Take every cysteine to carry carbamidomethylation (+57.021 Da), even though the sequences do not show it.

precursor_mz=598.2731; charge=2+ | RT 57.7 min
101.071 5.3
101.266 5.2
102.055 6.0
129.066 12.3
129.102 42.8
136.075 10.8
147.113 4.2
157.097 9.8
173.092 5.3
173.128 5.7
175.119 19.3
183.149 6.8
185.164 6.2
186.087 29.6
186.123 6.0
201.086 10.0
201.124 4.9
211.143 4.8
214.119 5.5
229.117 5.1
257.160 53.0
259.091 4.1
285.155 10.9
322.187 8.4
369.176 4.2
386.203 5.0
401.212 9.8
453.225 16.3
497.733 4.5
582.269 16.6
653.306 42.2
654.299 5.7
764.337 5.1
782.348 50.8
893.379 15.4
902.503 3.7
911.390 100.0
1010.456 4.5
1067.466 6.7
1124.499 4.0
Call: AGGVEEAEMFR - 99%
Error: -1.9 ppm; Explained intensity: 84%; Cleavages seen: 10 of 10; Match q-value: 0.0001; From protein: phosphoribosylformylglycinamidine cyclo-ligase (AXG93_4875s1340, A0A176WNI2); Protein positions: 350-360; Residues whose order the peaks leave open: none
Identified fragments: 175.119 -> y1, 322.187 -> y2, 453.225 -> y3, 582.269 -> y4, 653.306 -> y5, 782.348 -> y6, 911.390 -> y7, 1010.456 -> y8, 1124.499 -> y10, 129.066 -> b2, 186.087 -> b3, 285.155 -> b4, 764.337 -> y6-H2O, 893.379 -> y7-H2O, 101.071 -> a2, 257.160 -> a4, 129.102 -> internal GV-CO, 157.097 -> internal GV, 173.092 -> internal EA-CO, 201.086 -> internal EA, 201.124 -> internal VE-CO, 214.119 -> internal GGV, 229.117 -> internal VE, 259.091 -> internal EE, 102.055 -> imm(E)

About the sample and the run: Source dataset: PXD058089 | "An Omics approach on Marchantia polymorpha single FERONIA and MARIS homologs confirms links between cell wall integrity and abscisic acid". Derived from Marchantia polymorpha. The sample: run type: fraction series; material: thallus with rhizoids; pooled conditions: Tak-1, Tak-2, Mpfer-1, Mpmri-1; extract: strong cation exchange fractionation; fraction: SCX fraction 6. Digestion of the proteins employed trypsin. Mass spectrometer Q Exactive Plus, fragmentation HCD.